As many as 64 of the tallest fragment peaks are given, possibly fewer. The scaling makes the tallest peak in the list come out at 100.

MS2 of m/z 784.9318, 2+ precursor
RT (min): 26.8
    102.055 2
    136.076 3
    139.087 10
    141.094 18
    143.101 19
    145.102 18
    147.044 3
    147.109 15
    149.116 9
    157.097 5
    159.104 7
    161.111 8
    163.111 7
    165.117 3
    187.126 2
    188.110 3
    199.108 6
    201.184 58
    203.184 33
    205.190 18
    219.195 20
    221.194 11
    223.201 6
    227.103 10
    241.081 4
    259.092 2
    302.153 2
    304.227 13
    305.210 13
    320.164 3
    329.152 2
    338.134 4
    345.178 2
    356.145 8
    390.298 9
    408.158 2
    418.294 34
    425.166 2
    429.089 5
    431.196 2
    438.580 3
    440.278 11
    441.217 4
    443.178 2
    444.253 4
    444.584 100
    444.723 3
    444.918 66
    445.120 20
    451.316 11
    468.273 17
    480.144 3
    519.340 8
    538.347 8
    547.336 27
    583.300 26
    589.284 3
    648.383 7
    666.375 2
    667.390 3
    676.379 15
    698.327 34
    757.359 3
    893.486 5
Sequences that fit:
  [+304.2054]-LEEPEESK[+304.2054]	0.99
PTMs: an iTRAQ 8-plex tag on the N-terminus and an iTRAQ 8-plex tag on K8; Molecular formula: C54[13C]14H113N15[15N]2O24; Theoretical neutral mass: 1567.8555 Da; Mass error: -4.1 ppm; Bonds covered: 6 of 7; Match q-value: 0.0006; Source protein: Eukaryotic translation initiation factor 3 subunit J (Eif3j, A0JPM9); Position in protein: 100-107; Neutral mass: 1567.849 Da; Order not shown by the fragments: P4-E5
Fragment ions: 451.316: y1, 538.347: y2, 667.390: y3, 893.486: y5, 418.294: b1, 547.336: b2, 676.379: b3, 390.298: a1, 519.340: a2, 648.383: a3, 102.055: Imm-E, 305.210: whole tag

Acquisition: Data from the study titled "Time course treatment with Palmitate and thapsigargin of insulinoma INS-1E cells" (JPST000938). Species: Rattus rattus. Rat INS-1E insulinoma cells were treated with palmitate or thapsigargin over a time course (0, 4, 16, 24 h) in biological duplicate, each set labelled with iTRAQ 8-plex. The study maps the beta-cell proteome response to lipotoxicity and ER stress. Experimental condition: material: INS-1E insulinoma cells; strain: INS-1E. The sample was digested using trypsin. Spectra were recorded on LTQ Orbitrap Velos using HCD fragmentation.